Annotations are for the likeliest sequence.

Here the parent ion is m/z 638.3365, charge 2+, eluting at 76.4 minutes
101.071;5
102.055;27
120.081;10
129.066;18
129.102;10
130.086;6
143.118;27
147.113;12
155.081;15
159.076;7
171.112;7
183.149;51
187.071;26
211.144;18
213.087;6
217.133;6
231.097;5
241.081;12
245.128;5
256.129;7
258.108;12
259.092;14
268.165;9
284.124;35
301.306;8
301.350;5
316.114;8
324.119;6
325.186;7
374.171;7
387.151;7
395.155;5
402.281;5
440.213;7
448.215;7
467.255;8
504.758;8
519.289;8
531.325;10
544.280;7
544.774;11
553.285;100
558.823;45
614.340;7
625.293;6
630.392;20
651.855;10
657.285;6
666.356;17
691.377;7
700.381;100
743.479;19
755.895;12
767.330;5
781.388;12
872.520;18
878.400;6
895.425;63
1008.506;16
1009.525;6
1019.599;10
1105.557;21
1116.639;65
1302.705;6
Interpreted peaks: 147.113 [y1+ +K], 519.289 [y4+ +SRE], 666.356 [y5+ +F], 781.388 [y6+ +D], 895.425 [y7+ +N], 448.215 [y7++], 1008.506 [y8+ +I], 504.758 [y8++], 1105.557 [y9+ +P], 553.285 [y9++], 171.112 [b2+ +GL], 268.165 [b3+ +P], 129.102 [y1-H2O+], 130.086 [y1-NH3+], 878.400 [y7-NH3+], 544.280 [y9-H2O++], 544.774 [y9-NH3++], 143.118 [a2+], 325.186 [internal PIN], 440.213 [internal PIND], 102.055 [E immonium], 120.081 [F immonium]
Best candidate: GLPINDFSREK
Certainty: confident, 99%
Alternative assignments: none found
Molecular formula: C56H90N16O18
Theoretical neutral mass: 1274.6619 Da
Precursor error: -2.7 ppm
Matched intensity: 38%
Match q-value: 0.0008
From protein: Malate dehydrogenase, cytoplasmic (Mdh1, P14152)
Position in protein: 302-312
Taxon: Mus musculus
Precursor neutral mass: 1274.658 Da
Residues whose order the peaks leave open: G1-L2, S8-E10

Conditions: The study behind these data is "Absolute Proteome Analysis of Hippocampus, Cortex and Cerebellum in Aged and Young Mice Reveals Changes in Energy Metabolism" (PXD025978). Sample from Mus musculus. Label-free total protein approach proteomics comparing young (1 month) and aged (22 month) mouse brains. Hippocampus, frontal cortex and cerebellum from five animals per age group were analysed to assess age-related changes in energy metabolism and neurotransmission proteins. Brain regions lysed in SDS; MED FASP digestion with LysC then trypsin without cysteine alkylation; LC-MS/MS on Q Exactive HF; MaxQuant analysis with total protein approach quantification. Sample conditions: strain: C57BL/10J; extract: SDS lysate, MED FASP LysC and trypsin digest. Protein digestion was performed with trypsin. Acquisition details: instrument Q Exactive HF, fragmentation HCD.